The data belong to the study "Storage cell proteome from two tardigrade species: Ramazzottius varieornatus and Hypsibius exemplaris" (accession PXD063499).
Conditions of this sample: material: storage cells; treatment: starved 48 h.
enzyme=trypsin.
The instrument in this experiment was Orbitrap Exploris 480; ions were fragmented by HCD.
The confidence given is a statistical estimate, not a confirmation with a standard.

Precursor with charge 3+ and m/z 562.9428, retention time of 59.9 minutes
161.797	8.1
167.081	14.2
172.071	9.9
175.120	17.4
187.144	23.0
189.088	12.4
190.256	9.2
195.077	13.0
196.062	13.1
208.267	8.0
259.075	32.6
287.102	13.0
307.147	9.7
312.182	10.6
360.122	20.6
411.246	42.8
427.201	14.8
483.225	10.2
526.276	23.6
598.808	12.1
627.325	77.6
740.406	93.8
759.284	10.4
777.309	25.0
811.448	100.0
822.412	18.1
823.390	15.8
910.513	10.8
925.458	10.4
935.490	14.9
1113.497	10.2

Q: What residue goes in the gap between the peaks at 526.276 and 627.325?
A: The difference is 101.049, which corresponds to threonine (T), residue mass 101.048.

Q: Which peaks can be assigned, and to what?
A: y1 +R at 175.120, y2 +H at 312.182, y3 +V at 411.246, y4 +D at 526.276, y5 +T at 627.325, y6 +L at 740.406, y7 +A at 811.448, y8 +V at 910.513, y11^2+ +DGN at 598.808, b7 at 777.309, b2-H2O at 259.075, b3-H2O at 360.122, internal-GN at 172.071, internal-DGN at 287.102

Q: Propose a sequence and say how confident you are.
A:
  EM[Oxidation]TLDGNVALTDVHR (confident)

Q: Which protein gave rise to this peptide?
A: Alpha-mannosidase (BV898_09373, A0A1W0WMU0, Hypsibius exemplaris), residues 957 to 971.

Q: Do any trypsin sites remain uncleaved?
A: None.

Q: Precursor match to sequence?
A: Theory gives m/z 562.9420; the error is then +1.4 ppm.

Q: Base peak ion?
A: m/z 811.448 is y7: the last 7 residues (ALTDVHR), charge 1+.